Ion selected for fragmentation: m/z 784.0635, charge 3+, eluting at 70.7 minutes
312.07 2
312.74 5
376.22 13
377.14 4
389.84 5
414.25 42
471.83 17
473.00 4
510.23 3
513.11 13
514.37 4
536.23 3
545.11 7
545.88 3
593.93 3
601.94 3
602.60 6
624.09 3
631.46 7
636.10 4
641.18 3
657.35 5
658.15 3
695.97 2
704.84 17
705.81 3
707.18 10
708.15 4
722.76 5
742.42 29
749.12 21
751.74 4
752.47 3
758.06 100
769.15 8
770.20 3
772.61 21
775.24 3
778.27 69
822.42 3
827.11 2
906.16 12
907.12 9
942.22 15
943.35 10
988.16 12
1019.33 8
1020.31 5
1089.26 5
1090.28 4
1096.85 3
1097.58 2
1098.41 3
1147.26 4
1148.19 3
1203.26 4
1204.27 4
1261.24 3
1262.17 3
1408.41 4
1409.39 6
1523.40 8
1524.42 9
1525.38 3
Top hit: [+229.1629]-NEYAAQLQNFN[+0.9840]GEQHK[+229.1629] (prob. 0.99)
Modified residues: a TMT 6/10/11-plex tag on the N-terminus, deamidation on N11 and a TMT 6/10/11-plex tag on K16 | Mass error: -2.9 ppm | Share of listed intensity explained: 42% | Backbone bonds with an ion: 11 of 15 | Taxon: Mus musculus | Observed mass: 2349.169 Da | Stretches of unproven order: N1-Y3, A5-Q6, G12-E13
Peak labels: y1 at 376.22, y1 isotope at 377.14, y5 2+ at 414.25, y6 2+ at 471.83, y2 at 513.11, y7 2+ at 545.11, y3-NH3 at 624.09, b3 at 636.10, y3 at 641.18, b10 2+ at 704.84, b4 at 707.18, b4 isotope at 708.15, y10 2+ at 722.76, y12 2+ at 822.42, b6 at 906.16, b6 isotope at 907.12, y6 at 942.22, y6 isotope at 943.35, b15 2+ at 988.16, b7 at 1019.33, b7 isotope at 1020.31, y7 at 1089.26, y7 isotope at 1090.28, b8 at 1147.26, b8 isotope at 1148.19, y8 at 1203.26, b10 at 1408.41, b11 at 1523.40, b11 isotope at 1524.42

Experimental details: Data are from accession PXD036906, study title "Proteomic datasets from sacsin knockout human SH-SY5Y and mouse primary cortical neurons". Sample: Mus musculus. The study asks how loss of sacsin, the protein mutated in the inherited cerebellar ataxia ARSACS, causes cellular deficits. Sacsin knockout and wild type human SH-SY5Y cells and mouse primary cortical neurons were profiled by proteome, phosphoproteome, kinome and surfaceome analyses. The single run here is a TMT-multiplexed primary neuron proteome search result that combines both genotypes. Digestion was done with trypsin. The data were collected using CID fragmentation. Fragment tolerance: 0.5 m/z.